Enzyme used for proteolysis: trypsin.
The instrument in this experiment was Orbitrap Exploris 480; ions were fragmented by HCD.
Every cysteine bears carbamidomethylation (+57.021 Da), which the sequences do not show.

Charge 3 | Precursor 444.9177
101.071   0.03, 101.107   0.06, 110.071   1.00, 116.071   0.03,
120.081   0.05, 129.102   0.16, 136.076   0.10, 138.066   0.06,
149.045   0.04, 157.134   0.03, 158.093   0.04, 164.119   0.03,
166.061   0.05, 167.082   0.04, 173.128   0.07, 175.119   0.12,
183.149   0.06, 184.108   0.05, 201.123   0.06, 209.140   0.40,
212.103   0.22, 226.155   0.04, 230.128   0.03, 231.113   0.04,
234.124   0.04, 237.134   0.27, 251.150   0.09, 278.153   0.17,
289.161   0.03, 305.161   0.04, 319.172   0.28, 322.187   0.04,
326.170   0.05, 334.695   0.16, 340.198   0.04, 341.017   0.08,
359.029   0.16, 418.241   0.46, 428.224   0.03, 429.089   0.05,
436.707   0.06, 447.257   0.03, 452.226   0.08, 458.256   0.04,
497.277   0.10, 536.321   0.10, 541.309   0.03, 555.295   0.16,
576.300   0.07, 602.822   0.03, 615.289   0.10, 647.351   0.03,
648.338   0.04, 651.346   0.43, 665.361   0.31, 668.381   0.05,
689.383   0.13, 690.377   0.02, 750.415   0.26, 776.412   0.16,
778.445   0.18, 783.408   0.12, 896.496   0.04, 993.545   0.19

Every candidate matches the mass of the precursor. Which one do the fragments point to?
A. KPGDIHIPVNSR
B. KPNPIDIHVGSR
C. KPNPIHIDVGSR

The answer is KPNPIDIHVGSR, option B. Count of matched b and y ions: 4 for A, 17 for B and 11 for C.

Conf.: firm
Interpreted peaks: 175.119 (y1); 319.172 (y3); 418.241 (y4); 555.295 (y5); 278.153 (y5^2+); 668.381 (y6); 334.695 (y6^2+); 783.408 (y7); 896.496 (y8); 993.545 (y9); 497.277 (y9^2+); 602.822 (y11^2+); 226.155 (b2); 340.198 (b3); 665.361 (b6); 778.445 (b7); 458.256 (b8^2+); 158.093 (y1-NH3); 322.187 (b3-H2O); 647.351 (b6-H2O); 648.338 (b6-NH3); 101.107 (a1); 184.108 (int(PN-CO)); 209.140 (int(HV-CO)); 212.103 (int(PN)); 237.134 (int(HV)); 251.150 (int(IH)); 326.170 (int(PID)); 110.071 (Imm-H)